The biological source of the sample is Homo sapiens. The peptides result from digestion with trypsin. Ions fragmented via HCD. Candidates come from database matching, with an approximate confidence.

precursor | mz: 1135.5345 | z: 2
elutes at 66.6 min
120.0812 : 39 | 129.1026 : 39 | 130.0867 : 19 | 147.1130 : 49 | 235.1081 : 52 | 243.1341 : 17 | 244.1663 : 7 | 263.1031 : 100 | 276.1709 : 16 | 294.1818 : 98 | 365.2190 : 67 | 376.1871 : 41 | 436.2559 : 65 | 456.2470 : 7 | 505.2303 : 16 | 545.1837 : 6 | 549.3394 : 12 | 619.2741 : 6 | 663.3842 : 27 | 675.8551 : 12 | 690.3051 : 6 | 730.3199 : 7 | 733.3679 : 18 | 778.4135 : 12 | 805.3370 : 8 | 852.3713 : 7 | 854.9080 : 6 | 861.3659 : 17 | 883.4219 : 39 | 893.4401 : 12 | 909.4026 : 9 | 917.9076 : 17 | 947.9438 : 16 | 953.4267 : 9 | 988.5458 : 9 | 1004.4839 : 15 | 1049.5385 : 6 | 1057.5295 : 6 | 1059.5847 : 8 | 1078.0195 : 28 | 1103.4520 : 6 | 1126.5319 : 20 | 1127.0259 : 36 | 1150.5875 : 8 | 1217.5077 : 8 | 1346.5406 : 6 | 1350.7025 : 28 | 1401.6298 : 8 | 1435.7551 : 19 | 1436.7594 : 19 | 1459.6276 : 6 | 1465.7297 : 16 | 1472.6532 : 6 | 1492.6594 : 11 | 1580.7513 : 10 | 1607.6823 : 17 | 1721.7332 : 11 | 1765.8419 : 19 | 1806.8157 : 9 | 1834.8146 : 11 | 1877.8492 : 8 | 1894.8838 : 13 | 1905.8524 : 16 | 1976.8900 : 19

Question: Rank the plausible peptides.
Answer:
1. DFIEGGADDSITRDDNIAAFK: high

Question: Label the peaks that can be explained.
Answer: b2 at 263.1031; y2 at 294.1818; y3 at 365.2190; y4 at 436.2559; a2 at 235.1081; y1 at 147.1130; b3 at 376.1871; y1-H2O at 129.1026; y17^2 at 883.4219; imm. F at 120.0812; parent-NH3^2 at 1127.0259; y12 at 1350.7025; y20^2 at 1078.0195; y6 at 663.3842; parent-H2O^2 at 1126.5319; y17 at 1765.8419; y1-NH3 at 130.0867; b19 at 1976.8900; y13^2 at 733.3679; b15 at 1607.6823; int(IE) at 243.1341; b16^2 at 861.3659; b17^2 at 917.9076; y18^2 at 947.9438; b18 at 1905.8524; y2-H2O at 276.1709; y13 at 1465.7297; b4 at 505.2303; y19^2 at 1004.4839; y18 at 1894.8838; y12^2 at 675.8551; y8 at 893.4401; y5 at 549.3394; y7 at 778.4135; b16 at 1721.7332; b14 at 1492.6594; b17 at 1834.8146; y14 at 1580.7513; a17 at 1806.8157; b18^2 at 953.4267; b17-NH3^2 at 909.4026; y18-NH3 at 1877.8492; y10 at 1150.5875; b8 at 805.3370; b7 at 690.3051; y9 at 1049.5385; b6 at 619.2741; y16^2 at 854.9080

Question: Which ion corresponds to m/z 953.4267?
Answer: m/z 953.4267 is labelled b18^2, which refers to the first 18 residues (DFIEGGADDSITRDDNIA), charge 2+.

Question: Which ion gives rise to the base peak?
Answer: Identity of m/z 263.1031: b2 - the first 2 residues (DF), charge 1+.

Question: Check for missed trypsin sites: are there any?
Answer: Yes: after R13 (1 in all).